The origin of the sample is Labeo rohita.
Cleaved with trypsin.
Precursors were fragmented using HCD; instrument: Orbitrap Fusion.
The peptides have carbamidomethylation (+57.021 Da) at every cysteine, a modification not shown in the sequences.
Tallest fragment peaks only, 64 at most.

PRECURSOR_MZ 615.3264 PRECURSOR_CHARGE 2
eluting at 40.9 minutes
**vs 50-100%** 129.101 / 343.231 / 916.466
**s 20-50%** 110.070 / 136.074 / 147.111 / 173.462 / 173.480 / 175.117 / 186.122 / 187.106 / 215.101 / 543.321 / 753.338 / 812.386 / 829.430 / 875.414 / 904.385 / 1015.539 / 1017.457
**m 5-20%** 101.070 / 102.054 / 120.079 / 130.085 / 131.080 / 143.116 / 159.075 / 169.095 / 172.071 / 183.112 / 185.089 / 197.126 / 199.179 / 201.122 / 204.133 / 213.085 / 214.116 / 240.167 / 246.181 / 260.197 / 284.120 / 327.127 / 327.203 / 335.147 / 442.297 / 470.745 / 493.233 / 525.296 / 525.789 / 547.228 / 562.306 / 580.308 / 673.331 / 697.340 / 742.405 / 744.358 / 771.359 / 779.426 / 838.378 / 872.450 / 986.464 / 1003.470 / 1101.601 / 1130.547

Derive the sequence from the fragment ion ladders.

Charge 2+ and m/z 615.3264 put the neutral mass of the precursor at 1228.638 Da.

y-ion series, C-terminus onward, starting at 19.018 (water plus a proton):
y1 147.111: +128.093 = K
y2 246.181: +99.070 = V
y3 343.231: +97.050 = P
y4 442.297: +99.066 = V
y(n) 742.405: +300.108 = a gap (could be H + Y, or N + W, in either order)
y(n) 829.430: +87.025 = S
y(n) 916.466: +87.036 = S
y(n) 1015.539: +99.073 = V
y(n) 1130.547: +115.008 = D
Last y -> MH+ (whole peptide): 99.10 = V

Putting the steps together: VDVSS<gap 300.108>VPVK. This is not a full sequence.

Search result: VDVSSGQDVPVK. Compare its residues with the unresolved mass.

GQD accounts for the 300.108 gap (calc. 300.107).
Whole peptide: calculated 1228.630 Da, measured 1228.638.

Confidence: highly likely
Fragment assignments: 101.070 is immonium Q, 129.101 is y1-H2O, 130.085 is y1-NH3, 147.111 is y1, 187.106 is a2, 215.101 is b2, 246.181 is y2, 343.231 is y3, 442.297 is y4, 742.405 is y7, 829.430 is y8, 916.466 is y9, 1015.539 is y10, 1130.547 is y11